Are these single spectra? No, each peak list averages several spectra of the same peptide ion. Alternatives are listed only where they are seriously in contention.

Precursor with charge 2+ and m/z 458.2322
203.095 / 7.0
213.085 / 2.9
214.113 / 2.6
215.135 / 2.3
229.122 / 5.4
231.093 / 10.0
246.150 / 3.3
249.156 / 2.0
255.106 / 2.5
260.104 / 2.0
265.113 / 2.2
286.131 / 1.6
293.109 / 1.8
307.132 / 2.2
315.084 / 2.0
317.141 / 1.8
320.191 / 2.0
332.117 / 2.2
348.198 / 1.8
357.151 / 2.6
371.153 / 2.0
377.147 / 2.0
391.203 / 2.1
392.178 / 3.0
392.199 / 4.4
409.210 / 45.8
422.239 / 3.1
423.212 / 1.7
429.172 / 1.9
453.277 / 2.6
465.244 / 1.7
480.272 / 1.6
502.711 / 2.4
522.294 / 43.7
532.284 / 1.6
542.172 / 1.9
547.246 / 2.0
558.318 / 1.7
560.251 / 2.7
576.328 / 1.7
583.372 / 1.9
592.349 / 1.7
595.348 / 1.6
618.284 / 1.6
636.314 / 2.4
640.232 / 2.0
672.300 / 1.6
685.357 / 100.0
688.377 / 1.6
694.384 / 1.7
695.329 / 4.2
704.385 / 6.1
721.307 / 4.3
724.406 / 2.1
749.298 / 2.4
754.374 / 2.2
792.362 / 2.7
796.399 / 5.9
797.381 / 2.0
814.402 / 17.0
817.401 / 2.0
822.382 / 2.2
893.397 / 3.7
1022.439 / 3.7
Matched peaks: 246.150 y2+, 409.210 y3+, 522.294 y4+, 685.357 y5+, 814.402 y6+, 231.093 b2+, 229.122 y2-NH3+, 391.203 y3-H2O+, 392.178 y3-NH3+, 796.399 y6-H2O+, 797.381 y6-NH3+, 213.085 b2-H2O+, 203.095 a2+, 265.113 int. EY-CO, 293.109 int. EY
Potential peptides:
* TEYIYAR (confident, 99%)
Modifications: none; Molecular formula: C42H62N10O13; Bond coverage: 5 of 6; Stretches of unproven order: A6-R7

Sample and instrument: Source species: Zea mays. Fragmented by CID.